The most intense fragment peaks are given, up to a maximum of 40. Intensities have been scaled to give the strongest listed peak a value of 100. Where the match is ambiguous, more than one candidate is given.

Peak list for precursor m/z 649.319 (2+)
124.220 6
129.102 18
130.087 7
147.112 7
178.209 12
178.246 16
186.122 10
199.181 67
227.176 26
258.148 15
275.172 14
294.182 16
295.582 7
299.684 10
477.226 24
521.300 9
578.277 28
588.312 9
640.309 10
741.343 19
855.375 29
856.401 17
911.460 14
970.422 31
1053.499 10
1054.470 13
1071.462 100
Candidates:
  LLTDNYTSDQK (prob. 0.99)
PTMs: none | Formula: C55H88N14O22 | Monoisotopic mass: 1296.6198 Da | Bond coverage: 8 of 10 | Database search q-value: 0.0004
Ion assignments: {"y9": 1071.46, "a2": 199.18, "y8": 970.42, "y7": 855.38, "y5": 578.28, "b2": 227.18, "y4": 477.23, "y6": 741.34, "y1-H2O": 129.10, "y2-NH3": 258.15, "y2": 275.17, "p-H2O++": 640.31, "y1-NH3": 130.09, "y1": 147.11}

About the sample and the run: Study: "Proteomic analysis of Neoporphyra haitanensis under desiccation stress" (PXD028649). Species sampled: Pyropia haitanensis. The sample: material: thalli; treatment: hydrated (control). Digestion enzyme: trypsin. Fragmentation by HCD; spectra measured on Orbitrap Fusion Lumos.